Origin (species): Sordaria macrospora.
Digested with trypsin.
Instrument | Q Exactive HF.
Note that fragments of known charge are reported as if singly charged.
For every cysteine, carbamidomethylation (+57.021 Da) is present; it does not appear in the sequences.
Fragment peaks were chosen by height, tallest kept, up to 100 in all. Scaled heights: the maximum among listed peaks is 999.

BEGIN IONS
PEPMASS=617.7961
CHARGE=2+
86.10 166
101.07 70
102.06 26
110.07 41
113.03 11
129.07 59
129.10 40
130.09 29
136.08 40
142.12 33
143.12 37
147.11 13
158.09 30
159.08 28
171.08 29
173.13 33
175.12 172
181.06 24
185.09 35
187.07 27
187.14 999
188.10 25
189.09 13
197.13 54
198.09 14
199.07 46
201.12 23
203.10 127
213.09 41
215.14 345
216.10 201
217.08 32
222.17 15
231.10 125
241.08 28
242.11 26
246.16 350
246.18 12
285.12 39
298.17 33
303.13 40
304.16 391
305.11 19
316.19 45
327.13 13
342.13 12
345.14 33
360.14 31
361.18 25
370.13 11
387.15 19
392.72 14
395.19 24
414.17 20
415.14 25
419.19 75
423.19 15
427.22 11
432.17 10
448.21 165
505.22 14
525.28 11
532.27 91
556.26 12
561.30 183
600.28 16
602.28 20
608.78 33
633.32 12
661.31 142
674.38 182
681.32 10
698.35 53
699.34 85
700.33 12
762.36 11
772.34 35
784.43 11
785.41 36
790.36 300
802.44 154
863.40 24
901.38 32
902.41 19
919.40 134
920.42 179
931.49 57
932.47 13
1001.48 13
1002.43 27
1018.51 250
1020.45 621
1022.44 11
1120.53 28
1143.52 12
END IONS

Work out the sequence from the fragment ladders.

The precursor ion (m/z 617.7961, charge 2+) has a neutral mass of 1233.578 Da.

The y-ion series, read from the C-terminus, with a start of 19.018 (water plus a proton):
y1 175.12: +156.10 = R
y2 304.16: +129.04 = E
y3 419.19: +115.03 = D
y4 532.27: +113.08 = L/I
y5 661.31: +129.04 = E
y6 790.36: +129.05 = E
y7 919.40: +129.04 = E
y8 1020.45: +101.05 = T
Subtract the last y ion from the whole peptide (MH+): 214.13 = tentatively L/I + T, order unknown

b series, read from the N-terminus, beginning at a proton (1.007):
b2 215.14: +214.13 = tentatively L/I + T, order unknown
b3 316.19: +101.05 = T

Reading, N- to C-terminus: <214.13>TEEELDER (unresolved stretches are given as masses). I and L are not distinguished.

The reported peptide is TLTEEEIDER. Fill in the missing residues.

The gap of 214.13 is TL, calculated 214.132.
Its calculated mass is 1233.572 Da, and the precursor gives 1233.578.

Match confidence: 0.99
Matched peaks: 86.10 imm L/I | 102.06 imm E | 158.09 y1-NH3 | 175.12 y1 | 187.14 a2 | 197.13 b2-H2O | 203.10 int TE-CO | 213.09 int TE-H2O | 215.14 b2 | 231.10 int TE | 298.17 b3-H2O | 304.16 y2 | 316.19 b3 | 342.13 int TEE-H2O | 360.14 int TEE | 419.19 y3 | 427.22 b4-H2O | 532.27 y4 | 556.26 b5-H2O | 661.31 y5 | 790.36 y6 | 919.40 y7 | 1002.43 y8-H2O | 1020.45 y8